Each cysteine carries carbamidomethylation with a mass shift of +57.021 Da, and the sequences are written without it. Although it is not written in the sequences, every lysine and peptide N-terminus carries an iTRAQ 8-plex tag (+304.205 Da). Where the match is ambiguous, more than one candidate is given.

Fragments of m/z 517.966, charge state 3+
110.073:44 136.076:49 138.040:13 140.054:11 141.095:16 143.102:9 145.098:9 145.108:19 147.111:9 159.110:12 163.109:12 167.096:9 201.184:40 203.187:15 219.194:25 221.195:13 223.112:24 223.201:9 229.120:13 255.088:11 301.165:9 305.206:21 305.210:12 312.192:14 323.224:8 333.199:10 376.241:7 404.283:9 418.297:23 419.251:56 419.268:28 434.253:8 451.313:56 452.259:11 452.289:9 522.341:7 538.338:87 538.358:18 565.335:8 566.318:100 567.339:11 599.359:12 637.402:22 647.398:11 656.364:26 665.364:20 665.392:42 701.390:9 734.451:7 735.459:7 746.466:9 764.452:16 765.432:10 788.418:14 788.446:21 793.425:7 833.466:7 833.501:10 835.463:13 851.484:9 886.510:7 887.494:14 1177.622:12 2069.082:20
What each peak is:
imm Y: 136.076
whole tag: 305.210
b1: 419.251
y1: 451.313
y2: 538.338
b2: 566.318
b3: 665.392
b4: 764.452
y4: 788.446
b5-H2O: 833.466
b5: 851.484
y5: 887.494
ID: NFVVSYSK (confident)
Modified residues: only the fixed ones | Molecular formula: C58[13C]14H114N16[15N]2O19 | Share of listed intensity explained: 39% | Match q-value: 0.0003 | Measured neutral mass: 1550.876 Da

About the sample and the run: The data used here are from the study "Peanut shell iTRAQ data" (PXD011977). The sample is from Arachis hypogaea. Recorded for this sample: run type: fraction series; material: shell; extract: high-pH reversed-phase peptide fraction; itraq channels: mixed treatment conditions. For digestion, trypsin was used. The instrument used was TripleTOF 5600.